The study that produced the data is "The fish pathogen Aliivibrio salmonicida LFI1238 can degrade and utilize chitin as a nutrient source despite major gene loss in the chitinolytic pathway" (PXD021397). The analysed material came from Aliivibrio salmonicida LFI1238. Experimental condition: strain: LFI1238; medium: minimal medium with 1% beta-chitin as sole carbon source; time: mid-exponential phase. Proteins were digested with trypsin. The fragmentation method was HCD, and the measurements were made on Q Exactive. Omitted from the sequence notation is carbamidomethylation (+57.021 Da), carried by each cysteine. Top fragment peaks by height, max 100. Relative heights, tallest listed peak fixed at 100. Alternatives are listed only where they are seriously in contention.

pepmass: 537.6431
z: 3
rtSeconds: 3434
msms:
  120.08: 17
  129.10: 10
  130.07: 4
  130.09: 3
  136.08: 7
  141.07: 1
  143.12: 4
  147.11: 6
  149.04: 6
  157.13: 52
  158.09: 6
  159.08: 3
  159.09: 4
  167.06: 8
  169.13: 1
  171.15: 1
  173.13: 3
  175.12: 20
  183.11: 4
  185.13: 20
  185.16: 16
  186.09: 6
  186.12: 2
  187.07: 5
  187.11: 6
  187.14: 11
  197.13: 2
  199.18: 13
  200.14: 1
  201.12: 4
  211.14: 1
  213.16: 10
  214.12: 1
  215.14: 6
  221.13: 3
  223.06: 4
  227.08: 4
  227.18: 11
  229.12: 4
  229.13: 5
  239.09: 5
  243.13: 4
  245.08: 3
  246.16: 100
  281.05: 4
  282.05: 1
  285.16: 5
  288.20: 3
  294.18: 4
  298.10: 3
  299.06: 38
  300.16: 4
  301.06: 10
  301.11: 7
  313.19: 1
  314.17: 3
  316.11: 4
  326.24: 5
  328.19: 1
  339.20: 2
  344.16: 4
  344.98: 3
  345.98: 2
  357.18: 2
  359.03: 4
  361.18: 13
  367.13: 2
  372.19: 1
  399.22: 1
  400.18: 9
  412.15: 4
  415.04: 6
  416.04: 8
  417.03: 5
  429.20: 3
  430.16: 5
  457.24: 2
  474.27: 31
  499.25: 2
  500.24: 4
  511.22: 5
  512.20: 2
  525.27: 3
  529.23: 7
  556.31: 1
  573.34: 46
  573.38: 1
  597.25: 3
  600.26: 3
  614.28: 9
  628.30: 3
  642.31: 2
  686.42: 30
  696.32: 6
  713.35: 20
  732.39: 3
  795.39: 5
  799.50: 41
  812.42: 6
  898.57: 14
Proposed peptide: AIEDANVVLLVIDAR
Assignment confidence: confident, 99%
Next best: none found
PTMs: none
Explained intensity: 70%
From protein: GTPase Der (der, B6EGZ1)
Position in protein: 289-303
Protein's organism: Aliivibrio salmonicida
Neutral mass: 1609.907 Da
Ions assigned:
- 246.16: y2
- 157.13: a2
- 573.34: y5
- 799.50: y7
- 474.27: y4
- 686.42: y6
- 185.13: b2
- 713.35: b7
- 175.12: y1
- 185.16: internal VL-CO
- 898.57: y8
- 361.18: y3
- 199.18: internal LL-CO
- 227.18: internal LL
- 213.16: internal VL
- 614.28: b6
- 400.18: internal DANV
- 301.11: internal DAN
- 215.14: internal IE-CO
- 158.09: y1-NH3
- 696.32: b7-NH3
- 186.09: internal AN
- 812.42: b8
- 326.24: internal VLL
- 285.16: internal ANV
- 430.16: internal EDAN
- 229.13: y2-NH3
- 187.07: internal DA
- 795.39: b8-NH3
- 300.16: internal IDA
- 229.12: internal ID
- 243.13: internal IE
- 316.11: internal EDA
- 201.12: internal ID-CO
- 344.16: y3-NH3
- 500.24: b5
- 429.20: b4
- 245.08: internal ED
- 298.10: internal EDA-H2O
- 597.25: b6-NH3
- 159.08: internal DA-CO
- 314.17: b3
- 186.12: internal NV-CO
- 457.24: y4-NH3
- 313.19: internal NVV
- 214.12: internal NV
- 556.31: y5-NH3
- 399.22: internal VIDA
- 328.19: internal VID